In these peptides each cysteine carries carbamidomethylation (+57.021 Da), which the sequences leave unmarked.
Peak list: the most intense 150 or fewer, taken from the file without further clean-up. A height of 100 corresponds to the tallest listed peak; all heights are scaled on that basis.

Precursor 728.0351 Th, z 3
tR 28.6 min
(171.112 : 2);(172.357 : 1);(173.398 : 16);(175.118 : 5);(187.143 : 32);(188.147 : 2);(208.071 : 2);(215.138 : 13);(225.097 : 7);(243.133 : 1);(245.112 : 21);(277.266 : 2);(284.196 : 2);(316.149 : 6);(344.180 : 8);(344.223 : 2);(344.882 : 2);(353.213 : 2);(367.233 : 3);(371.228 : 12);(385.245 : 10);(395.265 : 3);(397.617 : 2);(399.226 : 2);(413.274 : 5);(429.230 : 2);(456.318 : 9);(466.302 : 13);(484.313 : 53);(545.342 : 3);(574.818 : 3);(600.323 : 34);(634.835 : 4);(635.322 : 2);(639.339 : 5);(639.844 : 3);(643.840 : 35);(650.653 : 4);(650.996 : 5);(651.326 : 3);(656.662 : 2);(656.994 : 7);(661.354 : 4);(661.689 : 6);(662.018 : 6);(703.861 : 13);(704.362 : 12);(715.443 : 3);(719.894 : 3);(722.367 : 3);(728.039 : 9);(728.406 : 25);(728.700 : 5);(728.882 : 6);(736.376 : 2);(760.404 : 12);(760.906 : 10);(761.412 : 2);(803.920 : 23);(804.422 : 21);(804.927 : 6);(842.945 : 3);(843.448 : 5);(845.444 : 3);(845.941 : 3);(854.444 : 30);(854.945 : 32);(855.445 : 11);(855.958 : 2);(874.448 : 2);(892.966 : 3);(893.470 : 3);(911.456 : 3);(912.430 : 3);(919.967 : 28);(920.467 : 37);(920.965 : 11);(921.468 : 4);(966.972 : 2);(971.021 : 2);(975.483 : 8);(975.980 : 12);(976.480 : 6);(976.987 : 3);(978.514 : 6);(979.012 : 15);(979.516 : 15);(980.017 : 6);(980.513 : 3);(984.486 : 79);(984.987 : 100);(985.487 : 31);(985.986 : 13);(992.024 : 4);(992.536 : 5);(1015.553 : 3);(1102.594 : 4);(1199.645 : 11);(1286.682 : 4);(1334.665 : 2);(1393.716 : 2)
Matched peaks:
ion	m/z
y17++ M+1	984.987
y17++	984.486
y16++ M+1	920.467
a2+	187.143
y15++ M+1	854.945
y17++ M+2	985.487
y15++	854.444
y16++	919.967
y14++	803.920
y14++ M+1	804.422
y12++	703.861
y17++ M+3	985.986
b2+	215.138
y13++	760.404
y17-NH3++	975.980
y12++ M+1	704.362
y16++ M+2	920.965
y15++ M+2	855.445
y13++ M+1	760.906
parent+++	728.039
y17-H2O++	975.483
b3+	344.180
y14++ M+2	804.927
y17-NH3++ M+1	976.480
y1+	175.118
y11++	639.339
y16++ M+3	921.468
parent-NH3+++	722.367
y15-NH3++	845.941
y17-NH3++ M+2	976.987
y16-NH3++	911.456
y11++ M+1	639.844
y15-H2O++	845.444
y10++	574.818
y13++ M+2	761.412
GL internal	171.112
y17+++	656.662
a2+ M+1	188.147
IE internal	243.133
Leading candidate: TIEMTSLEEAGLHRPQVDR
Match confidence: 99%
Error: -0.6 ppm | From protein: Esterase EstB (estB, A0A0D8FW47) | Precursor neutral mass: 2181.083 Da | Order taken from the database: T1-I2, A10-D18

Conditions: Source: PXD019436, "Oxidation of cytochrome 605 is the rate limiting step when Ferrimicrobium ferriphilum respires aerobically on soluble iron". Taxonomy: Ferrimicrobium acidiphilum DSM 19497. Sample details: run type: fraction series; strain: DSM 19497; material: cells; fraction: basic reverse phase fraction 08. The protease used was trypsin. Tandem mass spectra were obtained on Orbitrap Fusion by means of HCD fragmentation.